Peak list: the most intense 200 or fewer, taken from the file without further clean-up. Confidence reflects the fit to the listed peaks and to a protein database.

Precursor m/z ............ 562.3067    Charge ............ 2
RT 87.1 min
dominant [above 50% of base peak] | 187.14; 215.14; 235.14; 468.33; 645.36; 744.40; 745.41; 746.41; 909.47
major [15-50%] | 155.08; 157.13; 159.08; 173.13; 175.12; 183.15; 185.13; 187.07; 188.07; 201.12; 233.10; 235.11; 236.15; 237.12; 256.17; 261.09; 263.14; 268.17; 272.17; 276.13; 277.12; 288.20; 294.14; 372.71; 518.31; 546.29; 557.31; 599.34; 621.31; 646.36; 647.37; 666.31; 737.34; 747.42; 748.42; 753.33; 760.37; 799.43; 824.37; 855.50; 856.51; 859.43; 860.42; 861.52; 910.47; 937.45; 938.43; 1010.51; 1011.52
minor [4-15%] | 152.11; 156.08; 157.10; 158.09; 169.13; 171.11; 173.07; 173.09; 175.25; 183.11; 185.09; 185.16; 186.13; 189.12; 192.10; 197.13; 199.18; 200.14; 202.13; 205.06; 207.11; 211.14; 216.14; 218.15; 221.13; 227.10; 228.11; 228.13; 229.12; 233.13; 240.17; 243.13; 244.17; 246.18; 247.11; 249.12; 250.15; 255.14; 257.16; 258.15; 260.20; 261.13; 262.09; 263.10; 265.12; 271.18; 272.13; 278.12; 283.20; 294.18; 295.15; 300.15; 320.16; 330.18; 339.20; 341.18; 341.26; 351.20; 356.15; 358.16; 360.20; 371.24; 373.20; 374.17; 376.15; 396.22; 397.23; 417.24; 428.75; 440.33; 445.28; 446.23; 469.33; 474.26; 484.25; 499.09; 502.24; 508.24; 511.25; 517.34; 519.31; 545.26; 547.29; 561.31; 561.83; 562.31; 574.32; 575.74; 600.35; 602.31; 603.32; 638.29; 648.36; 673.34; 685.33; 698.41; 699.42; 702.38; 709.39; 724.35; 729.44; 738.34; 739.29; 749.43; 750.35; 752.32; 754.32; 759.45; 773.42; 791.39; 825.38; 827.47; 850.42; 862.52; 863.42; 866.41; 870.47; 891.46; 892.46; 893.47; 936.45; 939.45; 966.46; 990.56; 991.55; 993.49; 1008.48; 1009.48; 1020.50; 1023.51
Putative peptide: LTYTVEELR [highly likely, 90%]
Formula: C50H82N12O17 | Theoretical neutral mass: 1122.5921 Da | Explained intensity: 23% | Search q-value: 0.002 | Protein match: Leucine--tRNA ligase subunit beta (leuS', O67646) | Residues: 113-121 | Taxon: Aquifex aeolicus | Observed mass: 1122.599 Da | Peptide ends: one end was not made by the enzyme
Marked peaks: 175.12 y1, 288.20 y2, 417.24 y3, 546.29 y4, 645.36 y5, 746.41 y6, 909.47 y7, 1010.51 y8, 215.14 b2, 158.09 y1-NH3, 271.18 y2-NH3, 891.46 y7-H2O, 446.23 y7-H2O++, 993.49 y8-NH3, 197.13 b2-H2O, 187.14 a2, 358.16 int. VEE, 216.14 b2 13C, 547.29 y4 13C, 646.36 y5 13C, 892.46 y7-H2O 13C, 893.47 y7-H2O 13C2, 910.47 y7 13C, 1011.52 y8 13C

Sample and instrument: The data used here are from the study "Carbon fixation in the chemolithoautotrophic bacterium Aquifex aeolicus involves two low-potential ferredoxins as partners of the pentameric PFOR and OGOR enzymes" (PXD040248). The biological source of the sample is Aquifex aeolicus. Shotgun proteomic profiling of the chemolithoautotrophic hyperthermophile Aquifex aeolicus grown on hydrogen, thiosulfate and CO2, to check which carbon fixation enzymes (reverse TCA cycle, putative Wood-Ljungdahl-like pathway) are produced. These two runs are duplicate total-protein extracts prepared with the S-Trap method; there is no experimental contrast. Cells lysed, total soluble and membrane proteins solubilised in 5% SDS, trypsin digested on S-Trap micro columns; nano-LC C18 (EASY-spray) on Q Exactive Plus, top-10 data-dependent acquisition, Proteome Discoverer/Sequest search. Sample details: strain: VF5; material: cells; medium: SME mineral medium with thiosulfate under H2/CO2; time: late exponential phase; extract: total protein extract (5% SDS), S-Trap digestion. The peptides come from proteins digested with trypsin. Which fragmentation method? HCD.